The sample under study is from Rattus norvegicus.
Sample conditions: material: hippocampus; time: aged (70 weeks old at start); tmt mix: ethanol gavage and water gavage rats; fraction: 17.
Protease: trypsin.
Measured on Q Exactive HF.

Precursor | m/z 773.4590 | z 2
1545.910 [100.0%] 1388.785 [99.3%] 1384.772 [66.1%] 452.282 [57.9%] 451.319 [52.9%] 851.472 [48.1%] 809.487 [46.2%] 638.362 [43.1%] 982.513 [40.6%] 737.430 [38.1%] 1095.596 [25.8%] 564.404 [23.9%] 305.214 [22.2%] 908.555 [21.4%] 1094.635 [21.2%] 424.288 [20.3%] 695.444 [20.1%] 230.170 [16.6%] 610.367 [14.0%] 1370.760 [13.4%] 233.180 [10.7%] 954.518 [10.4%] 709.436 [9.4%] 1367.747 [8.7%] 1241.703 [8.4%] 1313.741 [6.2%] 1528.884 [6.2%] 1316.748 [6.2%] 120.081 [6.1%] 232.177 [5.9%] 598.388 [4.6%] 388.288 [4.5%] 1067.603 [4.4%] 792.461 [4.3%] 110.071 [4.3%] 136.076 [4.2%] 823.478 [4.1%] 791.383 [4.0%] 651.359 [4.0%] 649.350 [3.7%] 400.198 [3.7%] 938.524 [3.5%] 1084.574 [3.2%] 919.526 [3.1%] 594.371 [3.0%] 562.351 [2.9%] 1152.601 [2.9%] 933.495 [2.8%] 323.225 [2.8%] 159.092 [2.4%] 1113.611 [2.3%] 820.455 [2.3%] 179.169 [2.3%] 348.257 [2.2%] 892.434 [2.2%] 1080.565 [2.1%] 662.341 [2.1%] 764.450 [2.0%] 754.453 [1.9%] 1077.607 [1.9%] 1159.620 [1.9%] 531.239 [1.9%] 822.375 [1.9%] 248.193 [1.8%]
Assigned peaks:
ion	m/z
Imm-F	120.081
Imm-W	159.092
whole tag	305.214
int. WVN	400.198
a1	424.288
y1	451.319
b1	452.282
int. WVNM	531.239
y2	564.404
a2	610.367
b2	638.362
y3	695.444
a3	709.436
b3	737.430
precursor-H2O^2+	764.450
y4-NH3	792.461
y4	809.487
a4	823.478
b4	851.472
y5	908.555
a5	954.518
b5	982.513
a6	1067.603
y6	1094.635
b6	1095.596
precursor	1545.910
Top candidate: [+304.2071]-FWVNMIK[+304.2071]
P(correct): 0.99
Theoretical neutral mass: 1544.9034 Da
Bond coverage: 6 of 6
Measured neutral mass: 1544.903 Da
Order taken from the database: none